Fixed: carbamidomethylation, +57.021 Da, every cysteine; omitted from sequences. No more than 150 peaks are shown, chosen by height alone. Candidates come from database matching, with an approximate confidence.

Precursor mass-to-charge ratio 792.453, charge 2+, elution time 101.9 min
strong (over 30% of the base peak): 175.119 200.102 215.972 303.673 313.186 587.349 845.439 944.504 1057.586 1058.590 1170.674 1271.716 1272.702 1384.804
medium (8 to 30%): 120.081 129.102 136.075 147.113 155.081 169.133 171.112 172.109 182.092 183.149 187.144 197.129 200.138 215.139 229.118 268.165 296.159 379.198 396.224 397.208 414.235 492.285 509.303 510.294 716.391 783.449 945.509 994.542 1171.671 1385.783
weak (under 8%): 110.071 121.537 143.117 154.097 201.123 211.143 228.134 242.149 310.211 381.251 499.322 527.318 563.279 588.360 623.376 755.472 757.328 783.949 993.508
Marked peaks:
* 175.119 = y1
* 587.349 = y5
* 716.391 = y6
* 845.439 = y7
* 944.504 = y8
* 1057.586 = y9
* 1170.674 = y10
* 1271.716 = y11
* 1384.804 = y12
* 200.102 = b2
* 313.186 = b3
* 414.235 = b4
* 527.318 = b5
* 182.092 = b2-H2O
* 296.159 = b3-NH3
* 396.224 = b4-H2O
* 397.208 = b4-NH3
* 509.303 = b5-H2O
* 510.294 = b5-NH3
* 623.376 = b6-NH3
* 172.109 = a2
* 499.322 = a5
* 783.449 = parent-H2O^2
* 143.117 = int(GI-CO)
* 171.112 = int(GI)
* 187.144 = int(IT-CO)
* 197.129 = int(IT-H2O)
* 201.123 = int(VE-CO)
* 215.139 = int(IT)
* 229.118 = int(VE)
* 783.949 = parent-H2O^2+i
* 945.509 = y8+i
* 1058.590 = y9+i
* 1171.671 = y10+i
Best match: QAITLLVEEGILER
Posterior probability: 99%
Share of listed intensity explained: 69% | Backbone bonds with an ion: 9 of 13 | Residues the ladder does not order: Q1-A2, G10-E13

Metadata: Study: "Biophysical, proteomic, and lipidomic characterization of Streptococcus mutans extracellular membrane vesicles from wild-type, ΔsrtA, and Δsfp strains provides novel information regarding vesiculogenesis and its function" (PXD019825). The sample was prepared from Streptococcus mutans serotype C. Sample details: material: cytoplasmic membrane; medium: Terleckyj defined medium; genotype: wild type. The enzyme used for digestion was trypsin. Recorded on Q Exactive HF.